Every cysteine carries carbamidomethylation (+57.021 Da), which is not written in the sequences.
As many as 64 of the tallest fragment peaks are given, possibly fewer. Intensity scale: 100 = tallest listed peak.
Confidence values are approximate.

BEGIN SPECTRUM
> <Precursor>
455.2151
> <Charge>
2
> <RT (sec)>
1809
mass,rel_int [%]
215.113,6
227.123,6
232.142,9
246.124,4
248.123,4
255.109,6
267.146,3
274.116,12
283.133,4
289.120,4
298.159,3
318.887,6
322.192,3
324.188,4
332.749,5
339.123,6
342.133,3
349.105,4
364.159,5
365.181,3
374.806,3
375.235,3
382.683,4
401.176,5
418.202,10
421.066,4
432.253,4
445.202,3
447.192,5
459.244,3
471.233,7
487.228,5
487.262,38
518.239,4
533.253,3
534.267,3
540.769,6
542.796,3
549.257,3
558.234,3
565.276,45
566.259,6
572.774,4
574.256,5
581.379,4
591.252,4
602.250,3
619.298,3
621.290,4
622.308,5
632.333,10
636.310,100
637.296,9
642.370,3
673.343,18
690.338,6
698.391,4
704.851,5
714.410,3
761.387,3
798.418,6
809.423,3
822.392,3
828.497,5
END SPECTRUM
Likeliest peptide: SWAFADGR
Estimated confidence: near certain
Alternatives: n/a
Mods: none | Molecular formula: C41H56N12O12 | Theoretical neutral mass: 908.4141 Da | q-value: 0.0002 | Measured neutral mass: 908.416 Da | Order not shown by the fragments: A5-D6, G7-R8
Fragment ions: y2 = 232.142, y4 = 418.202, y5 = 565.276, y6 = 636.310, y7 = 822.392, b2 = 274.116, y2-NH3 = 215.113, y4-NH3 = 401.176, a2 = 246.124

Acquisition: The biological source of the sample is Caulobacter vibrioides NA1000. Sample details: strain: NA1000; material: whole cells. Protease: trypsin. Spectrometer: timsTOF Pro.